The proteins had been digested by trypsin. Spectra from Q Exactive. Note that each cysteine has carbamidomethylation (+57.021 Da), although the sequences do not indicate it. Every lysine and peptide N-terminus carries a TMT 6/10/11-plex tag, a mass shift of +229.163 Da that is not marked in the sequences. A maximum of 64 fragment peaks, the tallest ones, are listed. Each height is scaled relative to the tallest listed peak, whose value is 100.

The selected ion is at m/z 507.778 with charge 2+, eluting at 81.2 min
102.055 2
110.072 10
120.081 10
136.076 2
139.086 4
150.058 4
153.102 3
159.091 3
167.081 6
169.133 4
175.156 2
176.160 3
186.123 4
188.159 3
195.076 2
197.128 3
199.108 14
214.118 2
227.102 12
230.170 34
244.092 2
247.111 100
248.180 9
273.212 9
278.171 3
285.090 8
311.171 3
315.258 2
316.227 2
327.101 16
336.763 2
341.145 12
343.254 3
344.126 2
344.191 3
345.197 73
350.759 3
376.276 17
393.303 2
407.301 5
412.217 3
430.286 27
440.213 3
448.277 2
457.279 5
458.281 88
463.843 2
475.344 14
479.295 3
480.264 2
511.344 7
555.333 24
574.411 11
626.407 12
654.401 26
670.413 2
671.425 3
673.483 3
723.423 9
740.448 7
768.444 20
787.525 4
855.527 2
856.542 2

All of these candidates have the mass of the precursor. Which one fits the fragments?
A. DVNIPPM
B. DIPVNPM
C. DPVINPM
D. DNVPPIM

B

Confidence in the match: 0.98
Assignments: 150.06 y1 +M, 247.11 y2 +P, 345.20 b1 +D, 458.28 b2 +I, 555.33 b3 +P, 654.40 b4 +V, 768.44 b5 +N, 344.13 y3-NH3, 430.29 a2, 626.41 a4, 740.45 a5, 169.13 int(PV-CO), 186.12 int(VN-CO), 197.13 int(PV), 214.12 int(VN), 311.17 int(PVN), 230.17 intact tag